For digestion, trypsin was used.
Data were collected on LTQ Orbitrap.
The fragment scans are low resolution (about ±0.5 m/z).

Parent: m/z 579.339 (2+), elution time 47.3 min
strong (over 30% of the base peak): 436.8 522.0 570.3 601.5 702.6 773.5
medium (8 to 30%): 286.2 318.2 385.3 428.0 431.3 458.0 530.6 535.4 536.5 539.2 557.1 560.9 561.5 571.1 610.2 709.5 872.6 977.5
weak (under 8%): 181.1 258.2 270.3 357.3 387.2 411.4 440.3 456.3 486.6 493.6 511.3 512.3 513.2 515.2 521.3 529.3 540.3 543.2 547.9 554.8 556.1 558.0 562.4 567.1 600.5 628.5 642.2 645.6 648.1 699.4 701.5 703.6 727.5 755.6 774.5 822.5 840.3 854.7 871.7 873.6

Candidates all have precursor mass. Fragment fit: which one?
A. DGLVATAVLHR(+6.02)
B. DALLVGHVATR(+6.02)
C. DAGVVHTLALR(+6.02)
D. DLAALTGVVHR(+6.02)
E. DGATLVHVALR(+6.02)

(A)
The counts of b and y ions that match are 20 for A, 5 for B, 5 for C, 6 for D and 7 for E.

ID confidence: near certain
Peak identities: 181.1 = y1, 258.2 = a3, 286.2 = b3, 318.2 = y2, 357.3 = a4, 385.3 = b4, 428.0 = y8-H2O 2+, 431.3 = y3, 436.8 = y8 2+, 456.3 = b5, 512.3 = y4-H2O, 522.0 = y10 2+, 530.6 = y4, 539.2 = b6-H2O, 540.3 = b6-H2O iso1, 570.3 = prec-H2O 2+, 601.5 = y5, 610.2 = b7-H2O, 628.5 = b7, 702.6 = y6, 703.6 = y6 iso1, 709.5 = b8-H2O, 727.5 = b8, 755.6 = y7-H2O, 773.5 = y7, 774.5 = y7 iso1, 822.5 = b9-H2O, 854.7 = y8-H2O, 872.6 = y8, 873.6 = y8 iso1, 977.5 = b10